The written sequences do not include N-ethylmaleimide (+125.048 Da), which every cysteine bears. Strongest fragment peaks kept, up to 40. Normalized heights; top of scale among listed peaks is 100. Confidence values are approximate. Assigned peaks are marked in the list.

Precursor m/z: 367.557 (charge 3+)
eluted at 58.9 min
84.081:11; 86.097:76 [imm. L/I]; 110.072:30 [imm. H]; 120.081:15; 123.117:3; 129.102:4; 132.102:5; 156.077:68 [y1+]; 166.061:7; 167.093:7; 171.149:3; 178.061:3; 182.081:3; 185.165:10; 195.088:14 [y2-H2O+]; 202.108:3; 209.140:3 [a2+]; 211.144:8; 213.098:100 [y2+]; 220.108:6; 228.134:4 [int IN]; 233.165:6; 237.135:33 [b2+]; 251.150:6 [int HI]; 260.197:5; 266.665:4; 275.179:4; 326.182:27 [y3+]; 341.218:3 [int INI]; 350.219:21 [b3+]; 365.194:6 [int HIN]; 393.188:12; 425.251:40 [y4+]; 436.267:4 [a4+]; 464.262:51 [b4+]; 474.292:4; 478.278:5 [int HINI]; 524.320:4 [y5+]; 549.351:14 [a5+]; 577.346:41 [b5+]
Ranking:
#1 VHINIVVIGH, 0.99
Modified residues: none; Formula: C51H85N15O12; Intensity explained: 82%; Bonds covered: 8 of 9; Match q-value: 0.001; From protein: Elongation factor 1-alpha (eef-1A.1, P53013); Position in protein: 6-15; Cleavage: one end was not made by the enzyme; Order not shown by the fragments: V1-H2

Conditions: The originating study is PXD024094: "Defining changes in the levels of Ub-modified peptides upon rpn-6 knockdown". This one is from Caenorhabditis elegans. Experimental condition: material: whole worms; genotype: wild type; time: day 5 of adulthood; extract: diGly (K-ε-GG) peptide enrichment; treatment: vector RNAi (control). Protease: trypsin. Instrument used: Q Exactive HF. Fragmentation used: HCD.